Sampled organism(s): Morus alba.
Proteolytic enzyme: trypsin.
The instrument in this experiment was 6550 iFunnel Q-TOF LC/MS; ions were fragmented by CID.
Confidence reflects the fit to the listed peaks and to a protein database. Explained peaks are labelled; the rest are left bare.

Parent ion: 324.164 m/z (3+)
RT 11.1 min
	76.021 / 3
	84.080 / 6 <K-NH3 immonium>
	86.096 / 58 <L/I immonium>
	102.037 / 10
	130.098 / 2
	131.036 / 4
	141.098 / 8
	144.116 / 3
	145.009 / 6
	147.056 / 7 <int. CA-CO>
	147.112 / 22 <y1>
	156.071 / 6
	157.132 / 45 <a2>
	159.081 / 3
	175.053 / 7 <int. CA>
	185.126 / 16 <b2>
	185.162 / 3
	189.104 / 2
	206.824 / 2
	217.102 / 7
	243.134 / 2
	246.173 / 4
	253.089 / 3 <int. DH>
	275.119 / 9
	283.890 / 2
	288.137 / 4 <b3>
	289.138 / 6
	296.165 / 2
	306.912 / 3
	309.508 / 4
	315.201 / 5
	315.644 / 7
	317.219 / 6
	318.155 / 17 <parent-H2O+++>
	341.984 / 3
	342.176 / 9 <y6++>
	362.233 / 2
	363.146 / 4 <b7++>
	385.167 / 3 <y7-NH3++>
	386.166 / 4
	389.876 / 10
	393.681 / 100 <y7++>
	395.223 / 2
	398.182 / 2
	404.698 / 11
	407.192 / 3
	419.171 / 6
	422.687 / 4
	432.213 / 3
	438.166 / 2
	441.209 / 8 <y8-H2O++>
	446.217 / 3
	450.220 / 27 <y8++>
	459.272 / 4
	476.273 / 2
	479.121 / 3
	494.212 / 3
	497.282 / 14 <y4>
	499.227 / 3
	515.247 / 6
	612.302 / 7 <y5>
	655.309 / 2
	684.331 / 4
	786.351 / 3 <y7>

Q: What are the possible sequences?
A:
1. ALCADHNVK (confidence 99%)

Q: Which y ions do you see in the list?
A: y1, y4, y5, y6, y7 and y8.